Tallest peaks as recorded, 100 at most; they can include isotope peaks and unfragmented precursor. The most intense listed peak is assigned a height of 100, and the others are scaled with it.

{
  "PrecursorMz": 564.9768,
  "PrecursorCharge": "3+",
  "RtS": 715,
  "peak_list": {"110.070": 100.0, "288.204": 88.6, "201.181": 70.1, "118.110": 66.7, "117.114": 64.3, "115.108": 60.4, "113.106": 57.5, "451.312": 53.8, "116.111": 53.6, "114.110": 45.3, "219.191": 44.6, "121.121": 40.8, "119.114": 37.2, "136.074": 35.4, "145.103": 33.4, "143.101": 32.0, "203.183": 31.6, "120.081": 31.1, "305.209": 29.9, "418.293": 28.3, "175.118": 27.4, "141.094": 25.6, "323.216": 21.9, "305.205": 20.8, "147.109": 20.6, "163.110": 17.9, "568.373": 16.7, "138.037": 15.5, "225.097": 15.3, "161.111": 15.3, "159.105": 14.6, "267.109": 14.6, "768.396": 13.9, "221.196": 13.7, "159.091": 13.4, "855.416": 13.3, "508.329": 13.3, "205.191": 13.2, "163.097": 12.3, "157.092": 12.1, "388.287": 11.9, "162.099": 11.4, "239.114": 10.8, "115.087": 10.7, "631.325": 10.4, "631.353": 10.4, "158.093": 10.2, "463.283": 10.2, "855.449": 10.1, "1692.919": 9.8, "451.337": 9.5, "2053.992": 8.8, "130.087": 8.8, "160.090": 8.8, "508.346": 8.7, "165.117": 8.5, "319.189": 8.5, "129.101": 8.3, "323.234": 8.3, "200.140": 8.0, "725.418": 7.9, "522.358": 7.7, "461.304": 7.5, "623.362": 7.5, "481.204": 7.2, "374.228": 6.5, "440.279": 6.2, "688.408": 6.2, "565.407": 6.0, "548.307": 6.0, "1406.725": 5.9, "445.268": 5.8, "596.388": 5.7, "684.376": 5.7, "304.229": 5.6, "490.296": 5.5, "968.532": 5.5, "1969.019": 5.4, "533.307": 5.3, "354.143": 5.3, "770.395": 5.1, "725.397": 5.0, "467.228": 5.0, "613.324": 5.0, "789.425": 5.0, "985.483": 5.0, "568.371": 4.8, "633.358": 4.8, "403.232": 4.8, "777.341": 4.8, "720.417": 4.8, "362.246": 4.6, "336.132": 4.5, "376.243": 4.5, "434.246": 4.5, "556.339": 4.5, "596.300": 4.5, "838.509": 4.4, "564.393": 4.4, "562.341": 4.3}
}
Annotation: 175.12 -> y1 +R; 288.20 -> y2 +L; 403.23 -> y3 +D; 631.35 -> y5 +EV; 768.40 -> y6 +H; 855.42 -> y7 +S; 968.53 -> y8 +L; 725.42 -> b3 +K[iTRAQ8plex]YE; 838.51 -> b4 +L; 158.09 -> y1-NH3; 613.32 -> y5-H2O; 568.37 -> a2; 1692.92 -> precursor; 336.13 -> int(SHE-H2O); 354.14 -> int(SHE); 467.23 -> int(ELSH); 481.20 -> int(HEVD); 110.07 -> imm H; 136.07 -> imm Y; 113.11 -> reporter ion; 114.11 -> reporter ion; 115.11 -> reporter ion; 116.11 -> reporter ion; 117.11 -> reporter ion; 118.11 -> reporter ion; 119.11 -> reporter ion; 121.12 -> reporter ion
Sequence: K[iTRAQ8plex]YELSHEVDLR
Confidence: good, 95%
Modifications: an iTRAQ 8-plex tag on K1 | Calculated monoisotopic mass: 1691.9149 Da | Explained intensity: 46% | Protein: Lectin (Ahy_B09g098987, A0A444XSL0) | Position in protein: 212-222

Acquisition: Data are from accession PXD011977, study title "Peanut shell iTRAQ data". Source organism: Arachis hypogaea. Enzyme: trypsin. MS used: TripleTOF 5600.